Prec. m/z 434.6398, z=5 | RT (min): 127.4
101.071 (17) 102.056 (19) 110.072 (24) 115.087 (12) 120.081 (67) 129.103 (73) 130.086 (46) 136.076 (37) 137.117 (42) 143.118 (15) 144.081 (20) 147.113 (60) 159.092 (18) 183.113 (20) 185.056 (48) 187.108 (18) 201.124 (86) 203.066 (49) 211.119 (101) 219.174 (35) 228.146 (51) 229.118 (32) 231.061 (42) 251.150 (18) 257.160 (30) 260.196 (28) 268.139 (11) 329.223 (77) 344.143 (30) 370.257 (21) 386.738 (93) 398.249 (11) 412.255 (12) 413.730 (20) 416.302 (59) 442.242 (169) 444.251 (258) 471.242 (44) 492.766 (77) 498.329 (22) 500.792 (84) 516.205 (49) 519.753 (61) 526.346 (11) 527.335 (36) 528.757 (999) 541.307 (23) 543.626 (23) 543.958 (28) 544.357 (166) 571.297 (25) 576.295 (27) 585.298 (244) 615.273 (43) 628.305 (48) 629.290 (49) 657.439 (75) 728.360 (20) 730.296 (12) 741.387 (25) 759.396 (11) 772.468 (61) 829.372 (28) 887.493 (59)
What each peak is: y1 = 147.11 | y2 = 260.20 | y3 = 416.30 | y4 = 544.36 | y5 = 657.44 | y5^2 = 329.22 | y6 = 772.47 | y6^2 = 386.74 | y7 = 887.49 | y7^2 = 444.25 | y8^2 = 500.79 | y13^3 = 543.63 | b2 = 228.15 | b4 = 442.24 | b5 = 541.31 | b7^2 = 413.73 | b8^2 = 471.24 | b9^2 = 528.76 | b10^2 = 585.30 | y1-H2O = 129.10 | y1-NH3 = 130.09 | y4-H2O = 526.35 | y4-NH3 = 527.34 | b2-NH3 = 211.12 | b9-H2O^2 = 519.75 | b10-H2O^2 = 576.30 | internal VE-CO = 201.12 | internal DN[Deamidated]-CO = 203.07 | internal VE = 229.12 | internal DN[Deamidated] = 231.06 | internal DVE = 344.14 | internal LQR = 398.25 | internal ERDN[Deamidated] = 516.21 | imm Q = 101.07 | imm E = 102.06 | y13^3 iso1 = 543.96
Rank 1: ARVDVERDN[Deamidated]LLDDLQRLK (0.99)
Error: +3.5 ppm
Cleavages seen: 14 of 17
Observed mass: 2168.163 Da
Order taken from the database: A1-R2, V3-D4, E6-R7

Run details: Source organism: Homo sapiens. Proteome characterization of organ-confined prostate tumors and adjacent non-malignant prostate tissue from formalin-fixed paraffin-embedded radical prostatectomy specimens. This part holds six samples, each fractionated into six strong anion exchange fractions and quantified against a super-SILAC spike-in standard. Sample details: material: prostate tissue, FFPE radical prostatectomy; extract: whole cell protein extract, FASP digest; method: super-SILAC spike-in, SAX fractionation, Q Exactive. The sample was digested using trypsin. Method used for fragmentation: HCD.